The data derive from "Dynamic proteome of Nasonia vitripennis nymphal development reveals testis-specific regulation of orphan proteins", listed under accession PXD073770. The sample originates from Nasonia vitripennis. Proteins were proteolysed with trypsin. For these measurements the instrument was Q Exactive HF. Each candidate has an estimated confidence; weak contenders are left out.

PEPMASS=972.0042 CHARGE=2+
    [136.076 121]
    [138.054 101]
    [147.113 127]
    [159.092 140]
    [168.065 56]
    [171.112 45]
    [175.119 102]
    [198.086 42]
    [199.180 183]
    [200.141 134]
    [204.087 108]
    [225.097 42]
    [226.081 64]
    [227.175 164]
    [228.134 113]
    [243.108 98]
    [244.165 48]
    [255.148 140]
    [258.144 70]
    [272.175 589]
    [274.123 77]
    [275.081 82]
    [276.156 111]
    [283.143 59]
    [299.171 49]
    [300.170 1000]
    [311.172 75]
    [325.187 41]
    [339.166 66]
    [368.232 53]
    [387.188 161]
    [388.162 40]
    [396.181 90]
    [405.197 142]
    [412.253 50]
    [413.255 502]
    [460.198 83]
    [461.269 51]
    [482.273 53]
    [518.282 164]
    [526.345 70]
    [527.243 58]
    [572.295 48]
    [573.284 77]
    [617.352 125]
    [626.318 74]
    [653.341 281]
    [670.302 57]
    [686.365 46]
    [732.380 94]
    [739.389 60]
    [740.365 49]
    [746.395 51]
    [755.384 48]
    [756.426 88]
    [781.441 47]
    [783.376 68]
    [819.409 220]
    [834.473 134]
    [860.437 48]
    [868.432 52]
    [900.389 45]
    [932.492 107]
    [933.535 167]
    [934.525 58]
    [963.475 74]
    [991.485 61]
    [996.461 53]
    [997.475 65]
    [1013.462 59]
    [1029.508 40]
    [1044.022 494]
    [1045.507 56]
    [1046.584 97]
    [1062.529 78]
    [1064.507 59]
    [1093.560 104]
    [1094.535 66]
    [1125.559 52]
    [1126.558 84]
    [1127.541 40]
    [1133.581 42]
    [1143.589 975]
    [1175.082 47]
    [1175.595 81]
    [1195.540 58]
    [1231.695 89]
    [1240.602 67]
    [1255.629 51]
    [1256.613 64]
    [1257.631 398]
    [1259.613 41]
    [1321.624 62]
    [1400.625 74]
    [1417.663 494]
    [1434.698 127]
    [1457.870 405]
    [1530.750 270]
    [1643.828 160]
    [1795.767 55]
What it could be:
  WLLLC(+57.02)NPNLSDVIEEK, firm
Modified residues: carbamidomethylation on C5
Molecular formula: C87H139N21O27S
Calculated monoisotopic mass: 1941.9870 Da
Intensity explained: 57%
Cleavages seen: 13 of 15
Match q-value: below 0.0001
From protein: Alpha-1,4 glucan phosphorylase (100117812, A0A7M7H8P1)
Organism: Nasonia vitripennis
Measured neutral mass: 1941.994 Da
Order not fixed by the main ion series: W1-L2, P7-N8
Labelled peaks:
147.113 → y1
276.156 → y2
405.197 → y3
518.282 → y4
617.352 → y5
732.380 → y6
819.409 → y7
932.492 → y8
1143.589 → y10
572.295 → y10++
1257.631 → y11
1417.663 → y12
1530.750 → y13
1643.828 → y14
300.170 → b2
413.255 → b3
526.345 → b4
686.365 → b5
258.144 → y2-H2O
387.188 → y3-H2O
1029.508 → y9-NH3
1126.558 → y10-NH3
1240.602 → y11-NH3
1400.625 → y12-NH3
272.175 → a2
199.180 → internal LL-CO
200.141 → internal NL-CO
227.175 → internal LL
228.134 → internal NL
274.123 → internal LC(+57.02)
275.081 → internal C(+57.02)N
325.187 → internal PNL
388.162 → internal LC(+57.02)N
527.243 → internal PNLSD
626.318 → internal PNLSDV
159.092 → immonium W